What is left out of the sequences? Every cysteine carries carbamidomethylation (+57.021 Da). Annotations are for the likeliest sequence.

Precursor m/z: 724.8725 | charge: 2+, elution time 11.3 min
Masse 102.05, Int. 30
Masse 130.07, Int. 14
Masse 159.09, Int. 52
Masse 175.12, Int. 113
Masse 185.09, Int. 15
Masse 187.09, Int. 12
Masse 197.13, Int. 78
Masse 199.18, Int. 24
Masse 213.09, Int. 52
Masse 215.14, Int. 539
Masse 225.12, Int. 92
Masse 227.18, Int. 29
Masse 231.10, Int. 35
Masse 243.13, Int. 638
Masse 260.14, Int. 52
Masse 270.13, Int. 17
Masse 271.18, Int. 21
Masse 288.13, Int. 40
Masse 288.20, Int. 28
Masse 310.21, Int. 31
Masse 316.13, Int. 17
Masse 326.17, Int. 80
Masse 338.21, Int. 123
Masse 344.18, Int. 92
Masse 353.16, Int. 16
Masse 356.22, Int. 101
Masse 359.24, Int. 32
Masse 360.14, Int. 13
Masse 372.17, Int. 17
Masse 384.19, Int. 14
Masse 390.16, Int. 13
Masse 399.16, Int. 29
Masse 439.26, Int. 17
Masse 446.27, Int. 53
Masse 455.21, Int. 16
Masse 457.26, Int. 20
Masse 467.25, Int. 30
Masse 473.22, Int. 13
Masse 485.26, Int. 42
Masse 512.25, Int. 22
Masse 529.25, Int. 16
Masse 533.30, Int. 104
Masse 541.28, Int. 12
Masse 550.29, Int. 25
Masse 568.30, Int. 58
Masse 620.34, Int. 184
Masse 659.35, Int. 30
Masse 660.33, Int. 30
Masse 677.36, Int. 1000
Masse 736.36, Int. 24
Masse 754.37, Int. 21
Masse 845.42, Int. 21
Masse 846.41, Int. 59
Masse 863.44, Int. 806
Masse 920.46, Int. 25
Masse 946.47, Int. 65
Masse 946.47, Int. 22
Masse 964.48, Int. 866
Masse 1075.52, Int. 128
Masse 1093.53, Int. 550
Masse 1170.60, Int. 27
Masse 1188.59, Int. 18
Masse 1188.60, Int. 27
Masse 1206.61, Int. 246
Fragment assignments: 102.05 a_1, 159.09 immonium W, 175.12 y_1, 199.18 int. LL-CO, 213.09 int. ET-H2O, 215.14 a_2, 225.12 b_2-H2O, 227.18 int. LL, 231.10 int. ET, 243.13 b_2, 260.14 int. TW-CO, 270.13 int. TW-H2O, 271.18 y_2-NH3, 288.13 int. TW, 288.20 y_2, 326.17 int. LET-H2O, 338.21 b_3-H2O, 344.18 int. LET, 356.22 b_3, 359.24 y_3, 446.27 y_4, 457.26 a_4, 467.25 b_4-H2O, 485.26 b_4, 533.30 y_5, 568.30 b_5-H2O, 620.34 y_6, 659.35 y_7-H2O, 660.33 y_7-NH3, 677.36 y_7, 754.37 b_6-H2O, 845.42 y_8-H2O, 846.41 y_8-NH3, 863.44 y_8, 946.47 y_9-H2O, 964.48 y_9, 1075.52 y_10-H2O, 1093.53 y_10, 1188.60 y_11-H2O, 1206.61 y_11
Suggested sequence: ELLETWGSSSAIR, 0.99
Elemental formula: C63H101N17O22; Calculated monoisotopic mass: 1447.7307 Da; Precursor mass error: -0.2 ppm; Intensity explained: 92%; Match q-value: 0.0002; Order not shown by the fragments: E1-L2

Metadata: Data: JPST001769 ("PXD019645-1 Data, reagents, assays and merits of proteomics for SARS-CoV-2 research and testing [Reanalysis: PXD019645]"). Cleaved with trypsin. Mass spectrometer used: Orbitrap Fusion Lumos.